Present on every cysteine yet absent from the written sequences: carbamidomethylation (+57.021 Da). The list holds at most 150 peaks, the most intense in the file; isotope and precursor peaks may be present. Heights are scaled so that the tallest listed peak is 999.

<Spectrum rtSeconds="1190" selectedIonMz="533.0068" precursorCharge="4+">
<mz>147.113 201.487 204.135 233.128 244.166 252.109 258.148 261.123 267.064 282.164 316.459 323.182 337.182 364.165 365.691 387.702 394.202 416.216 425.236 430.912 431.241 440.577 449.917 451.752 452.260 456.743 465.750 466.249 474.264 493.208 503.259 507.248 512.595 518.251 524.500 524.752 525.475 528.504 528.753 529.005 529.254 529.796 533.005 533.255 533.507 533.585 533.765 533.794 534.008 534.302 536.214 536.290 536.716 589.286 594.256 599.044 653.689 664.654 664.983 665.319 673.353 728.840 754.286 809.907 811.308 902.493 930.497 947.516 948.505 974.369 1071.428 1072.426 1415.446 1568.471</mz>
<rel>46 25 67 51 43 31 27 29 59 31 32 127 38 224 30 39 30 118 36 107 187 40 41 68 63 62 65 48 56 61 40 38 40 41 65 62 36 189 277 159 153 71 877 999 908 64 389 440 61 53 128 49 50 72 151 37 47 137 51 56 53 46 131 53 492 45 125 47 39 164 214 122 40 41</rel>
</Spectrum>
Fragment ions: y_1 at 147.113 | y_2 at 204.135 | y_3 at 364.165 | y_4 at 493.208 | y_5 at 594.256 | y_6 at 754.286 | y_7 at 811.308 | y_8 at 974.369 | y_9 at 1071.428 | y_9++ at 536.214 | y_13++ at 728.840 | y_17+++ at 664.654 | b_4 at 536.290 | b_5 at 673.353 | b_5++ at 337.182 | b_6++ at 387.702 | b_7++ at 416.216 | b_8 at 930.497 | b_8++ at 465.750 | b_9++ at 529.796 | b_13+++ at 512.595 | b_15+++ at 589.286 | b_8-H2O++ at 456.743 | b_14-H2O++ at 809.907 | a_8 at 902.493 | parent-H2O++++ at 528.504 | parent-NH3++++ at 528.753 | parent++++ at 533.005 | internal PY-CO at 233.128 | internal PY at 261.123 | b_8++ 13C at 466.249 | parent-NH3++++ 13C at 529.005 | parent-NH3++++ 13C2 at 529.254 | parent++++ 13C at 533.255 | parent++++ 13C2 at 533.507 | y_9++ 13C at 536.716 | y_17+++ 13C at 664.983 | y_17+++ 13C2 at 665.319 | y_9 13C at 1072.426
Best hit: HERIHTGVKPYGCTECGK
P(correct): 99%
Elemental formula: C89H141N29O28S2
Explained intensity: 72%
Organism: Homo sapiens
Observed mass: 2127.998 Da

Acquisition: The sample is from Homo sapiens. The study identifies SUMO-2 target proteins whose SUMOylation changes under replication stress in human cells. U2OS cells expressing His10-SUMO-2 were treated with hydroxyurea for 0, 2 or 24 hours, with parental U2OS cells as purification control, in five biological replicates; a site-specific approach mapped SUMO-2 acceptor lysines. Protease for the digest: trypsin. Fragmentation method: HCD.